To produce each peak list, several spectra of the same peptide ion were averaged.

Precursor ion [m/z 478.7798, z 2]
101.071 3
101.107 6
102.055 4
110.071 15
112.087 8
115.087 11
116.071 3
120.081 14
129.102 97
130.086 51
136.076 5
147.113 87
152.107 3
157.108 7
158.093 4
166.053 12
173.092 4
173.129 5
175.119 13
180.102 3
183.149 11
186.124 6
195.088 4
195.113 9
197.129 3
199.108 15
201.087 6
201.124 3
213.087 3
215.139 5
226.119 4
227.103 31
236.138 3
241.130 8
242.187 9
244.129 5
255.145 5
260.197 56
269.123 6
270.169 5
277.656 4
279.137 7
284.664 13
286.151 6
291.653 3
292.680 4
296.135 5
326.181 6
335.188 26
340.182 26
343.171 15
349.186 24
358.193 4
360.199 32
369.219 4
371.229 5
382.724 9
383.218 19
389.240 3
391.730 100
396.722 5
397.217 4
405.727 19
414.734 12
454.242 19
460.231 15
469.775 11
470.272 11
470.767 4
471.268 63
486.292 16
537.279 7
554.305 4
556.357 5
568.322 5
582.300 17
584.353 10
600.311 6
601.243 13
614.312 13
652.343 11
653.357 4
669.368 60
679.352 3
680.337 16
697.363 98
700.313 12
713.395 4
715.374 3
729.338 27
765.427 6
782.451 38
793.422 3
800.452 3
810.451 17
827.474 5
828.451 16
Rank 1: REGKPELK
Estimated confidence: 99%
Modified residues: none
Molecular formula: C41H73N13O13
Share of listed intensity explained: 60%
Species: Escherichia coli
Residues the ladder does not order: none
Assigned peaks: 697.363 = b6, 129.102 = y1-H2O, 147.113 = y1, 471.268 = b4, 669.368 = a6, 260.197 = y2, 130.086 = y1-NH3, 782.451 = a7, 227.103 = int(PE), 340.182 = b6-H2O^2+, 349.186 = b6^2+, 405.727 = b7^2+, 454.242 = b4-NH3, 810.451 = b7, 680.337 = b6-NH3, 486.292 = y4, 199.108 = int(PE-CO), 343.171 = b3, 284.664 = b5^2+, 470.272 = precursor-NH3^2+, 469.775 = precursor-H2O^2+, 242.187 = y2-H2O, 112.087 = immonium R-NH3, 286.151 = b2, 101.107 = immonium K, 269.123 = b2-NH3, 186.124 = int(GK), 568.322 = b5, 371.229 = y3-H2O, 396.722 = b7-H2O^2+, 397.217 = b7-NH3^2+, 102.055 = immonium E, 470.767 = precursor-NH3^2+ isotope, 793.422 = b7-NH3, 389.240 = y3, 679.352 = b6-H2O, 800.452 = y7, 236.138 = b4^2+

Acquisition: The biological source of the sample is Escherichia coli. For these spectra the fragmentation method was HCD.